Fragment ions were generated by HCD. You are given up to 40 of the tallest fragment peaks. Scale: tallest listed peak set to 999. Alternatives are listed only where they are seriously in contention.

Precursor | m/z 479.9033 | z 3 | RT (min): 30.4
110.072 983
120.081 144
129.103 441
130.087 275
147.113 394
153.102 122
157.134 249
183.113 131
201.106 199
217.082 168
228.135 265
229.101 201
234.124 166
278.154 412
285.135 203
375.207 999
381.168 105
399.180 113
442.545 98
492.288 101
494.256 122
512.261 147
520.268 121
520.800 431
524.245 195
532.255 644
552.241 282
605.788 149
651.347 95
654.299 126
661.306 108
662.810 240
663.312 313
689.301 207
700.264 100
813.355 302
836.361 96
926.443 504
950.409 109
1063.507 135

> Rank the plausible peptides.
INFHGDELHPMK [0.99]

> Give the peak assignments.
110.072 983 imm. H
120.081 144 imm. F
129.103 441 y1-H2O
130.087 275 y1-NH3
147.113 394 y1
153.102 122 ?
157.134 249 ?
183.113 131 ?
201.106 199 PM-CO internal
217.082 168 ?
228.135 265 b2
229.101 201 PM internal
234.124 166 ?
278.154 412 y2
285.135 203 FH internal
375.207 999 b3
381.168 105 ?
399.180 113 NFH internal
442.545 98 ?
492.288 101 ?
494.256 122 b4-H2O
512.261 147 b4
520.268 121 ?
520.800 431 ?
524.245 195 ?
532.255 644 b9^2
552.241 282 ?
605.788 149 y10^2
651.347 95 ?
654.299 126 y11-NH3^2
661.306 108 ?
662.810 240 y11^2
663.312 313 y11^2 M+1
689.301 207 ?
700.264 100 ?
813.355 302 b7
836.361 96 ?
926.443 504 b8
950.409 109 ?
1063.507 135 b9

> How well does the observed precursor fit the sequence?
Calculated m/z: 479.9030; error: +0.7 ppm.

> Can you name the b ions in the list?
b2, b3, b4, b7, b8 and b9.

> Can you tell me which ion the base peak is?
The peak at m/z 375.207 is assigned to b3, which represents the first 3 residues (INF), charge 1+.

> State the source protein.
Probable imidazolonepropionase (AMDHD1, Q96NU7), residues 257 to 268.